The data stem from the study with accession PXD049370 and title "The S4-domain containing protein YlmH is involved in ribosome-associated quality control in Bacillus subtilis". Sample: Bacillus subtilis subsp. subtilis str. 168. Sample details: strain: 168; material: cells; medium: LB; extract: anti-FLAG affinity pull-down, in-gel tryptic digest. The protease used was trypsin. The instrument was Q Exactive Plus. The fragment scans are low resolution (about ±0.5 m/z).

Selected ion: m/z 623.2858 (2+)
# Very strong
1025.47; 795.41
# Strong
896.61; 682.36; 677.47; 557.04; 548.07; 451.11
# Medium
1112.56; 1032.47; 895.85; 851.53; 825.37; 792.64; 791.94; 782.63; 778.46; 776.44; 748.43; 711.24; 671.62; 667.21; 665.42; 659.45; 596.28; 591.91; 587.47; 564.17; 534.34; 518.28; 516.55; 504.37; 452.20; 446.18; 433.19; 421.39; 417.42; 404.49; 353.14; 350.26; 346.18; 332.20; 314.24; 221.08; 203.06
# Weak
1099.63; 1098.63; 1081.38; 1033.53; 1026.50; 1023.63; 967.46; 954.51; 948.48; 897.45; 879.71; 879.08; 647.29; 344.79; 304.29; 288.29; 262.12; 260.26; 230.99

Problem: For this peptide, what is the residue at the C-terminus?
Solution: It is aspartate (D).

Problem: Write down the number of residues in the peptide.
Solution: It has 10 residues.

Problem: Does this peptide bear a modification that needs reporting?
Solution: Negative.

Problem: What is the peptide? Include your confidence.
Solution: KYENFLTESD
Probability: 0.99

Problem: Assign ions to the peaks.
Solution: {"y2": 221.08, "y3": 350.26, "y4": 451.11, "y5": 564.17, "y6": 711.24, "y7": 825.37, "y8": 954.51, "b3": 421.39, "b5": 682.36, "b6": 795.41, "b7": 896.61, "b8": 1025.47, "b9": 1112.56, "b9++": 557.04, "y2-H2O": 203.06, "y3-H2O": 332.20, "y4-H2O": 433.19, "b4-NH3": 518.28, "b5-NH3": 665.42, "b6-NH3": 778.46, "b7 M+1": 897.45, "b8 M+1": 1026.50}